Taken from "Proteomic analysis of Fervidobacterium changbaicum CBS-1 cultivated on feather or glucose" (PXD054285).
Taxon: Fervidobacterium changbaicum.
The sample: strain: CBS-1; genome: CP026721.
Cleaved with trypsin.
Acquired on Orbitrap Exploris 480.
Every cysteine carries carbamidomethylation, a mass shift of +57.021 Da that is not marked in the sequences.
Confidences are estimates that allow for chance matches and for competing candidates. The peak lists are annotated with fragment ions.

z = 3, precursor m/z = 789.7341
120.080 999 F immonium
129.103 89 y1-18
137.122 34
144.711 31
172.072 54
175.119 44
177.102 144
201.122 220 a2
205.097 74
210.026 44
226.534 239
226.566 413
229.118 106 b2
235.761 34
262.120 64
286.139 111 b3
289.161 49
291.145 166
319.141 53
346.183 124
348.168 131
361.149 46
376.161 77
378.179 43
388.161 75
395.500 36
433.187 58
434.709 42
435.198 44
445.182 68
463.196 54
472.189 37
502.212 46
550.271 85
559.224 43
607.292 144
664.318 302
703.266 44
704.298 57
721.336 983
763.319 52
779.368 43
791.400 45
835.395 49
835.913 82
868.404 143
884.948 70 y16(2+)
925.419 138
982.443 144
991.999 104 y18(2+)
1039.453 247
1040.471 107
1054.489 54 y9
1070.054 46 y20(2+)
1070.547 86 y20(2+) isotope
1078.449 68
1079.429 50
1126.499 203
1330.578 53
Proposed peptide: DLGVDVVIESTGKFTERDGAMK
Probability correct: 0.60
Also possible: none found
Measured neutral mass: 2366.180 Da